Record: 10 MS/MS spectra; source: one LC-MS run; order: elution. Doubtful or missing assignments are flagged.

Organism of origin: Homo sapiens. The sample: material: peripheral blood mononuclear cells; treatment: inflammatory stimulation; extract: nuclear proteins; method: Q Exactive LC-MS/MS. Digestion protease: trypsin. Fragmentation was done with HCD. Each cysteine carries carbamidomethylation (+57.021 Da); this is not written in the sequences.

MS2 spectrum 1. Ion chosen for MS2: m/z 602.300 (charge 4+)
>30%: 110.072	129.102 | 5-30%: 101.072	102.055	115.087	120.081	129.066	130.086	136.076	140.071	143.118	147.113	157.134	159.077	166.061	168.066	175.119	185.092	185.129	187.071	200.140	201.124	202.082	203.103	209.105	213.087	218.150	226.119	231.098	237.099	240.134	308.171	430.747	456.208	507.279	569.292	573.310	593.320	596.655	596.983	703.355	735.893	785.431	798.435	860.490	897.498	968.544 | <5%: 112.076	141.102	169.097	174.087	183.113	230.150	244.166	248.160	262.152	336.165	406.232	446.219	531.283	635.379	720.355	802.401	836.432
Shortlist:
  TENSGEALAKVEDSNPQKTSATK isolated at M+1 (0.85)
  other (0.15)
Fragment assignments:
101.072	imm(Q)
102.055	imm(E)
129.102	y1-H2O
130.086	y1-NH3
147.113	y1
203.103	a2
213.087	b2-H2O
230.150	y2-H2O
231.098	b2
248.160	y2
406.232	y4
430.747	y8 2+
507.279	y5
531.283	y10 2+
596.655	y17 3+
635.379	y6
802.401	prec 3+
860.490	y8

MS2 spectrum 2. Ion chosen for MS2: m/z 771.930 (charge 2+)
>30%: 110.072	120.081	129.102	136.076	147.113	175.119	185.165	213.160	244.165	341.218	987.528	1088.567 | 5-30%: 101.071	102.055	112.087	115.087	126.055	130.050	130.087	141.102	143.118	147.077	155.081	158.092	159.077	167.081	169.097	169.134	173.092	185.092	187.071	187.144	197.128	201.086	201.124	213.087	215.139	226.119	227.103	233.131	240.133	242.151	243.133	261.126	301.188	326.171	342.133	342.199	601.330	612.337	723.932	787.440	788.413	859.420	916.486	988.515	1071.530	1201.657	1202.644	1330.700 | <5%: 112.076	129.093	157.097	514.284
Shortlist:
  VLELTAENERLQK (0.99)
Fragment assignments:
101.071	imm(Q)
102.055	imm(E)
112.087	imm(R-NH3)
129.102	y1-H2O
130.087	y1-NH3
147.113	y1
185.165	a2
213.160	b2
342.199	b3
601.330	y10 2+
787.440	y6
916.486	y7
987.528	y8
1071.530	y9-NH3
1088.567	y9
1201.657	y10
1330.700	y11

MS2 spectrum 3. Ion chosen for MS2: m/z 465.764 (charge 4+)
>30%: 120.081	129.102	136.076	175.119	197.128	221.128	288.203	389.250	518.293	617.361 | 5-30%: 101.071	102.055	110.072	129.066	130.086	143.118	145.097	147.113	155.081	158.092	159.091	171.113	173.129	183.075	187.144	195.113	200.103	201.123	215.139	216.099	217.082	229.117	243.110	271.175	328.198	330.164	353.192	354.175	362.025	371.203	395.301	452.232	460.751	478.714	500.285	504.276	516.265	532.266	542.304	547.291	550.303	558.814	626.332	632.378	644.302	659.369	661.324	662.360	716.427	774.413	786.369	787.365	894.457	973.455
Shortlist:
  KNQPGKYSQLVVETIR (0.99)
Fragment assignments:
101.071	imm(Q)
102.055	imm(E)
136.076	imm(Y)
158.092	y1-NH3
175.119	y1
271.175	y2-NH3
288.203	y2
330.164	int(VET)
353.192	b3-H2O
354.175	b3-NH3
371.203	b3
389.250	y3
452.232	b8 2+
500.285	y4-H2O
516.265	b9 2+
518.293	y4
617.361	y5
661.324	int(PGKYSQ)
716.427	y6

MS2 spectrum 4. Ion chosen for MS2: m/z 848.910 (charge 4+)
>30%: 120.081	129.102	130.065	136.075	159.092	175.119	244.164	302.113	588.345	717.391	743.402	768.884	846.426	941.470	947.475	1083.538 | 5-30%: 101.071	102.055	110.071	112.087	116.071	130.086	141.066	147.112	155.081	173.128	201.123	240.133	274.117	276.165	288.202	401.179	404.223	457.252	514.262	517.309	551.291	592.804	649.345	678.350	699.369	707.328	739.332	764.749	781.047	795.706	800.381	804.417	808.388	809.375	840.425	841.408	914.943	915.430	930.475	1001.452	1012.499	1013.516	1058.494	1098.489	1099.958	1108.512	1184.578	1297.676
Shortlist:
  KKEIEESKEPGVEDTEWSNTQTEEAIQTR isolated at M+1 (0.90)
Fragment assignments:
101.071	imm(Q)
102.055	imm(E)
112.087	imm(R-NH3)
129.102	b2 2+
159.092	imm(W)
175.119	y1
276.165	y2
404.223	y3
517.309	y4
551.291	b9 2+
588.345	y5
699.369	y6-H2O
717.391	y6
841.408	b15-H2O 2+
846.426	y7
914.943	b16 2+
947.475	y8
1058.494	y9-NH3
1108.512	b19 2+

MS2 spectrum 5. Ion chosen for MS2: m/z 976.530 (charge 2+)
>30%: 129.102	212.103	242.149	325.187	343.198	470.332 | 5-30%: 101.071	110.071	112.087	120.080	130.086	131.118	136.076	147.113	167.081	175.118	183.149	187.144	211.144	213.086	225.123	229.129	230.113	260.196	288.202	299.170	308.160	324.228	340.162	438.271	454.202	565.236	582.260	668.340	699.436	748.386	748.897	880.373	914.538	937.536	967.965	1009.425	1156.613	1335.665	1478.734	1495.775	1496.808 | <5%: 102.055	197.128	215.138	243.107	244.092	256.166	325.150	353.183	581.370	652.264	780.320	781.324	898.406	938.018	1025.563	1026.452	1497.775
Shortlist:
  IQTLPNQNQSQTQPLLK isolated at M+1 (0.90)
Fragment assignments:
101.071	imm(Q)
129.102	y1-H2O
130.086	y1-NH3
147.113	y1
183.149	int(LP-CO)
187.144	int(TL-CO)
197.128	int(TL-H2O)
211.144	int(LP)
212.103	int(PN)
215.138	int(TL)
225.123	b2-NH3
230.113	int(QT)
242.149	b2
243.107	int(NQ)
260.196	y2
324.228	int(PLL)
325.187	b3-H2O
340.162	int(PNQ)
343.198	b3
438.271	b4-H2O
454.202	int(PNQN)
470.332	y4
581.370	y5-NH3
582.260	int(PNQNQ)
699.436	y6
748.386	y13 2+
914.538	y8
1025.563	y9-NH3
1156.613	y10
1335.665	b12-H2O
1478.734	y13-NH3
1495.775	y13

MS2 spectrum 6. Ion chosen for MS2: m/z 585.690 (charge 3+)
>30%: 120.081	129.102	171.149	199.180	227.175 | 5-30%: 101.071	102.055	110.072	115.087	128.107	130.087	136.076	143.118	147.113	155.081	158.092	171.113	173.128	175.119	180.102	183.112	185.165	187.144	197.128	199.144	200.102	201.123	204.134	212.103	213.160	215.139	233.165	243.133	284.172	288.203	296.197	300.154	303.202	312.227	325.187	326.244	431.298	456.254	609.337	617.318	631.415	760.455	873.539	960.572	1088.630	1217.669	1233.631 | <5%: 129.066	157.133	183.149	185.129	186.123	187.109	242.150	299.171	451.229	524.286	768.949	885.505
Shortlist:
  LIVVLEGASLETVKVGK (0.99)
Fragment assignments:
102.055	imm(E)
129.102	y1-H2O
130.087	y1-NH3
147.113	y1
186.123	y2-H2O
187.109	y2-NH3
199.180	a2
204.134	y2
227.175	b2
300.154	int(LEG)
303.202	y3
312.227	int(IVV)
326.244	b3
431.298	y4
609.337	y12 2+
631.415	y6
760.455	y7
873.539	y8
960.572	y9
1088.630	y11
1217.669	y12

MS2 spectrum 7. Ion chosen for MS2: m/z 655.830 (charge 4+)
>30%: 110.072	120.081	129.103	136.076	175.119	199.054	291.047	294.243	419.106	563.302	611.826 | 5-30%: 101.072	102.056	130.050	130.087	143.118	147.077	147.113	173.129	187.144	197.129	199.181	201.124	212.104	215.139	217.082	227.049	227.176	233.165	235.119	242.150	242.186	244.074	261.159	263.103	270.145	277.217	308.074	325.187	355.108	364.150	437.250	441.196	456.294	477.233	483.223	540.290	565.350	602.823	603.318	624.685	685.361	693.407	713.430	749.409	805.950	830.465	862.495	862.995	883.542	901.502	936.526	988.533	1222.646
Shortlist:
  CMQ[Deamidated]LTDFILKFPHSAHQKYVR (0.55)
  CMQLTDFILKFPHSAHQKYVR isolated at M+1 (0.35)
Fragment assignments, taking the likeliest candidate:
101.072	imm(Q)
110.072	imm(H)
120.081	imm(F)
136.076	imm(Y)
175.119	y1
364.150	int(TDF)
437.250	y3
477.233	int(LTDF)
563.302	y9 2+
565.350	y4
602.823	y10-H2O 2+
603.318	y10-NH3 2+
611.826	y10 2+
685.361	y11 2+
693.407	y5
749.409	y12 2+
805.950	y13 2+
830.465	y6
862.495	y14 2+
862.995	y14 2+ iso1
901.502	y7
988.533	y8
1222.646	y10

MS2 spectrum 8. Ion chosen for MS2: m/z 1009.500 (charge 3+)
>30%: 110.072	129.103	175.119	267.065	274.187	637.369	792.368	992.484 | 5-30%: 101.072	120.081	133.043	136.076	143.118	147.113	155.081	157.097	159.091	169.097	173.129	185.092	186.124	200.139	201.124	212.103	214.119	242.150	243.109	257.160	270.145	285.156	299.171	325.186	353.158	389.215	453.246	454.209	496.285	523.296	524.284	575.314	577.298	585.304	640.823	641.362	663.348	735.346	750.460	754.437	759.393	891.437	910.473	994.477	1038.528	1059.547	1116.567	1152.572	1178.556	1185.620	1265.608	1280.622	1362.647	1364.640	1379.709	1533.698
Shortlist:
  SSLVHLLCQNQVLGN[Deamidated]PSWTVGCSVDVR (0.60)
  SSLVHLLCQNQVLGNPSWTVGCSVDVR isolated at M+1 (0.35)
Fragment assignments, taking the likeliest candidate:
101.072	imm(Q)
110.072	imm(H)
129.103	int(VG-CO)
133.043	imm(C(cam))
157.097	int(VG)
159.091	imm(W)
173.129	int(SL-CO)
175.119	y1
185.092	int(PS)
201.124	int(SL)
243.109	int(QN)
257.160	y2-NH3
270.145	b3-H2O
274.187	y2
389.215	y3
496.285	a5
524.284	b5
575.314	y5
637.369	b6
640.823	b11 2+
735.346	y6
792.368	y7
891.437	y8
910.473	b8
992.484	y9
1178.556	y10
1362.647	y12
1379.709	b12

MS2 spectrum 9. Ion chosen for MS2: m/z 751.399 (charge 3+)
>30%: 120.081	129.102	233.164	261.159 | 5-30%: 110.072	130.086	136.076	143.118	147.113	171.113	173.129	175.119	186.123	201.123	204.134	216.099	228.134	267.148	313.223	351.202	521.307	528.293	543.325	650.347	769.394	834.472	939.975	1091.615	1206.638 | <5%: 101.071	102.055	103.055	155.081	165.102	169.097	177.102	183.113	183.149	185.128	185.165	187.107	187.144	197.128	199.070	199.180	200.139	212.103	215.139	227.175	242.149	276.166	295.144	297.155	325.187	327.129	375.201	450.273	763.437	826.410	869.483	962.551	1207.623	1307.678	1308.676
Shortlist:
  LFIGGLNTETN[Deamidated]EKALEAVFGK (0.99)
Fragment assignments:
102.055	imm(E)
120.081	imm(F)
129.102	y1-H2O
130.086	y1-NH3
143.118	int(IG-CO)
147.113	y1
171.113	int(IG)
185.128	int(AL)
186.123	y2-H2O
187.107	y2-NH3
200.139	int(KA)
204.134	y2
216.099	int(NT)
228.134	int(LN)
233.164	a2
261.159	b2
313.223	int(KAL)
351.202	y3
375.201	int(FIGG)
450.273	y4
521.307	y5
650.347	y6
763.437	y7
769.394	y14 2+
826.410	y15 2+
834.472	y8
939.975	y18 2+
1091.615	y10
1206.638	y11
1307.678	y12
1308.676	y12 iso1

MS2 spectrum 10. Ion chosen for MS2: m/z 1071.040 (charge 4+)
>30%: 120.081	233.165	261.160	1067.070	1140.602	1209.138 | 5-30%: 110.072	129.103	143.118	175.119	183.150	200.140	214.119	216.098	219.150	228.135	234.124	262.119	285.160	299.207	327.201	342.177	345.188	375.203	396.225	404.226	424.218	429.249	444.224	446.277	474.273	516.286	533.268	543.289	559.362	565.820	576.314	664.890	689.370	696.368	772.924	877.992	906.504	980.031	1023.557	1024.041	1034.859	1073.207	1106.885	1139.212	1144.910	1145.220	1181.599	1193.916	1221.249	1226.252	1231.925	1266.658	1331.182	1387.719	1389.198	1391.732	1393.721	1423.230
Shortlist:
  LFVGGLNFNTDEQALEDHFSSFGPISEVVVVKDRETQR isolated at M+1 (0.85)
  other (0.15)
Fragment assignments:
110.072	imm(H)
120.081	imm(F)
175.119	y1
200.140	int(LN-CO)
214.119	int(VGG)
216.098	int(NT)
228.135	int(LN)
233.165	a2
234.124	int(NF-CO)
261.160	b2
262.119	int(NF)
327.201	int(VGGL)
342.177	int(GGLN)
345.188	y5 2+
375.203	int(LNF)
404.226	y3
446.277	a5
474.273	b5
516.286	y8 2+
533.268	y4
565.820	y9 2+
664.890	y11 2+
689.370	y5
772.924	y13 2+
877.992	y15 2+
906.504	y16 2+
980.031	y17 2+
1023.557	y18 2+
1034.859	y27 3+
1067.070	y19 2+
1073.207	y28 3+
1106.885	y29 3+
1140.602	y20 2+
1144.910	y30 3+
1193.916	y31 3+
1209.138	y21 2+
1231.925	y32 3+
1266.658	y22 2+
1331.182	y23 2+
1387.719	y24 2+
1423.230	y25 2+